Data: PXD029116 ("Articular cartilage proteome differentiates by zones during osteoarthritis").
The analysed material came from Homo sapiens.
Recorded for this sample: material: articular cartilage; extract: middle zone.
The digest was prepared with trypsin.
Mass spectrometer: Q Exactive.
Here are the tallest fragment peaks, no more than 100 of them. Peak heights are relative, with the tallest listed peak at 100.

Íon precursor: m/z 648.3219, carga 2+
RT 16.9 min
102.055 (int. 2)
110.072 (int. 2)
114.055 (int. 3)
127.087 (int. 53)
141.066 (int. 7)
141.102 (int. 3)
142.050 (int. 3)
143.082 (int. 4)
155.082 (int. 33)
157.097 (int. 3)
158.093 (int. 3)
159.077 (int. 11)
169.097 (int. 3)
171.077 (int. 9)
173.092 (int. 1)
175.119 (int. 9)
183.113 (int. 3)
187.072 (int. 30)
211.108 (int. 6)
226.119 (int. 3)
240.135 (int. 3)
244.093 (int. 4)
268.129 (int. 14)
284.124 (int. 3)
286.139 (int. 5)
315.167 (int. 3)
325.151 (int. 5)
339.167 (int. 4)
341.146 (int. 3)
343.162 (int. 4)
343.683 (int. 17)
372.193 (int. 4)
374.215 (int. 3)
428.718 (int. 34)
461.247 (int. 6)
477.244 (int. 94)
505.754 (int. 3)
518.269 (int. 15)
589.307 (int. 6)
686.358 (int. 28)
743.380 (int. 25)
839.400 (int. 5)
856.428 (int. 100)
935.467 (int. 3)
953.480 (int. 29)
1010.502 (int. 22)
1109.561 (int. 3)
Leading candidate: GEVGPP(+15.99)GPAGSAGAR [very likely]
PTMs: oxidation on P6
Elemental formula: C53H86N18O20
Share of listed intensity explained: 95%
Cleavages seen: 11 of 14
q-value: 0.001
Protein: Collagen alpha-1(II) chain (COL2A1, P02458)
Location: 804-818
Observed mass: 1294.629 Da
Peak labels: y(1) 175.119 | y(4) 374.215 | y(5) 461.247 | y(6) 518.269 | y(7) 589.307 | y(8) 686.358 | y(8)^2+ 343.683 | y(9) 743.380 | y(9)^2+ 372.193 | y(10) 856.428 | y(10)^2+ 428.718 | y(11) 953.480 | y(11)^2+ 477.244 | y(12) 1010.502 | y(12)^2+ 505.754 | y(13) 1109.561 | b(2) 187.072 | b(3) 286.139 | b(4) 343.162 | y(1)-NH3 158.093 | y(10)-NH3 839.400 | y(11)-H2O 935.467 | b(3)-H2O 268.129 | b(4)-H2O 325.151 | a(2) 159.077 | a(4) 315.167 | internal-GP-CO 127.087 | internal-PA-CO 141.102 | internal-P(+15.99)G-CO 143.082 | internal-GP 155.082 | internal-VG 157.097 | internal-PA 169.097 | internal-P(+15.99)G 171.077 | internal-PP(+15.99)-CO 183.113 | internal-PP(+15.99) 211.108 | internal-GPA 226.119 | internal-P(+15.99)GPA 339.167 | imm E 102.055